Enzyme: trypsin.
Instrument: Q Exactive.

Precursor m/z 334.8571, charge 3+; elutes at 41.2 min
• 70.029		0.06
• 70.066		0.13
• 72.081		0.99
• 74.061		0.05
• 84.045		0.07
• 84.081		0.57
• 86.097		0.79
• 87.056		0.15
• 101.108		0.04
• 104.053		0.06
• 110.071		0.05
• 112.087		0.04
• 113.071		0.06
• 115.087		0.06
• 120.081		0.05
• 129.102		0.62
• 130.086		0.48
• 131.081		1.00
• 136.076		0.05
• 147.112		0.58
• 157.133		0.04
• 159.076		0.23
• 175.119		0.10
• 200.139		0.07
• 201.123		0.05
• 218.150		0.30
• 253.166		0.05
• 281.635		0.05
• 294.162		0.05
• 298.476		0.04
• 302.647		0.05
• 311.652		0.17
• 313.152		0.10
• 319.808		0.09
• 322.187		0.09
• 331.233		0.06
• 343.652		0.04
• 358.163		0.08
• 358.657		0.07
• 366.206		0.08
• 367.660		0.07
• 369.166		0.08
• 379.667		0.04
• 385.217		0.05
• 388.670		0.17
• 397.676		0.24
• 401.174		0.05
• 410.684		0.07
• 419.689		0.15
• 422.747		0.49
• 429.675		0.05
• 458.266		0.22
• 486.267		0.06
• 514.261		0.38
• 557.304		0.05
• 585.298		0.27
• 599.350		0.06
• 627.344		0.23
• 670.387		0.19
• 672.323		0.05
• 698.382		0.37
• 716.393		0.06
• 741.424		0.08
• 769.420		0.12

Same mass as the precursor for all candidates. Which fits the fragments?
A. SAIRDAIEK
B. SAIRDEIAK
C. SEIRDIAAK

Pick B, SAIRDEIAK. Ion types: b and y; matched: 6 for A, 9 for B and 5 for C.

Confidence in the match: 99%
Peak assignments: 74.061: y1++, 84.045: E-H2O immonium, 84.081: K-NH3 immonium, 86.097: L/I immonium, 101.108: K immonium, 112.087: R-NH3 immonium, 129.102: y1-H2O, 130.086: y1-NH3, 131.081: a2, 147.112: y1, 159.076: b2, 200.139: y2-H2O, 201.123: y2-NH3, 218.150: y2, 331.233: y3, 358.163: internal DEI, 366.206: y6++, 385.217: internal IRD, 401.174: internal RDE, 422.747: y7++, 458.266: y8++, 514.261: internal IRDE, 672.323: b6